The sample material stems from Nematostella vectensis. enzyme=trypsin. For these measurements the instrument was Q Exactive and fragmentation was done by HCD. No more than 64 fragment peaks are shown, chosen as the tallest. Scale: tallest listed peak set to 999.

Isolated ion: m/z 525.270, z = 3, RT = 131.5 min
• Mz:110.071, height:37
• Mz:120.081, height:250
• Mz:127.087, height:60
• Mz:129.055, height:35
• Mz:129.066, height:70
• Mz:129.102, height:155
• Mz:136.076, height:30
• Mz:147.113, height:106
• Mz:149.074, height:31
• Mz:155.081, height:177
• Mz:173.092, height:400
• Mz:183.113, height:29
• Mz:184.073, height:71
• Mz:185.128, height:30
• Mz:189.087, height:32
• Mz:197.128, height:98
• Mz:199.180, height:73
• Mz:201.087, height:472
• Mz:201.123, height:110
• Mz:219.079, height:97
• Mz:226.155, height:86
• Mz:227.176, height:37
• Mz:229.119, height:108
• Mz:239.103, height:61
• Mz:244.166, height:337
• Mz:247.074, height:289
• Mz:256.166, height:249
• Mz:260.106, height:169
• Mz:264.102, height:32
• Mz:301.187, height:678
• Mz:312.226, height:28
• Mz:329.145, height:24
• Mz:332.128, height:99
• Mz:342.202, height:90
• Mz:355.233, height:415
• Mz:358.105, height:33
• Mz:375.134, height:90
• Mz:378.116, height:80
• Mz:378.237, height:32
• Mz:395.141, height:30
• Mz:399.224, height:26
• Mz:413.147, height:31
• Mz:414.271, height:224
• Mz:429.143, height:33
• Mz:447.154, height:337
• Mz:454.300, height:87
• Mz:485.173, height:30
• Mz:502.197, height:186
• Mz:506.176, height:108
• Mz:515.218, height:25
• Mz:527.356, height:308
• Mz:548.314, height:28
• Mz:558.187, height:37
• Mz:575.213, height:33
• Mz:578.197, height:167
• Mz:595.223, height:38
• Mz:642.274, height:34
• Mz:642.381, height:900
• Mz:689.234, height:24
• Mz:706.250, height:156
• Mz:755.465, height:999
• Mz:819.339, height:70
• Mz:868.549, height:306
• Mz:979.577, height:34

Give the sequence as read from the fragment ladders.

Precursor at m/z 525.270 and 3+, hence neutral mass 1572.788 Da.

y series, reading in from the C-terminus, initial value water plus a proton (19.018):
y1 147.113: +128.095 = K
y2 244.166: +97.053 = P
y3 301.187: +57.021 = G
y4 414.271: +113.084 = L/I
y5 527.356: +113.085 = L/I
y6 642.381: +115.025 = D
y7 755.465: +113.084 = L/I
y8 868.549: +113.084 = L/I
Interval from the last y ion to the full peptide (MH+): 705.25 = residues not identified by this step

Reading from the N-terminal end, the b series starts at a proton (1.007):
b2 201.087: +200.080 = maybe A + E; order not shown
b3 332.128: +131.041 = M
b4 447.154: +115.026 = D
b5 578.197: +131.043 = M
b6 706.250: +128.053 = Q
b7 819.339: +113.089 = L/I

From these steps alone: [200.080 Da]MDMQLLDLLGPK. Read L as L or I.

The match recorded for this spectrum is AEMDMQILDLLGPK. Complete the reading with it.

- AE: calculated 200.080, observed 200.080
Its calculated mass is 1572.789 Da, and the precursor gives 1572.788.

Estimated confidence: high, 99%
Fragment ions: 127.087 int. GP-CO, 129.102 y1-H2O, 147.113 y1, 155.081 int. GP, 173.092 a2, 199.180 int. IL-CO, 201.087 b2, 201.123 int. LD-CO, 219.079 int. MD-CO, 226.155 y2-H2O, 227.176 int. IL, 229.119 int. LD, 244.166 y2, 247.074 int. MD, 260.106 int. MQ, 301.187 y3, 332.128 b3, 342.202 int. ILD, 355.233 int. QIL, 375.134 int. DMQ, 378.116 int. MDM, 378.237 y7(2+), 399.224 int. DLLG, 414.271 y4, 429.143 b4-H2O, 447.154 b4, 506.176 int. MDMQ, 527.356 y5, 578.197 b5, 642.381 y6, 706.250 b6, 755.465 y7, 819.339 b7, 868.549 y8, 979.577 y9-NH3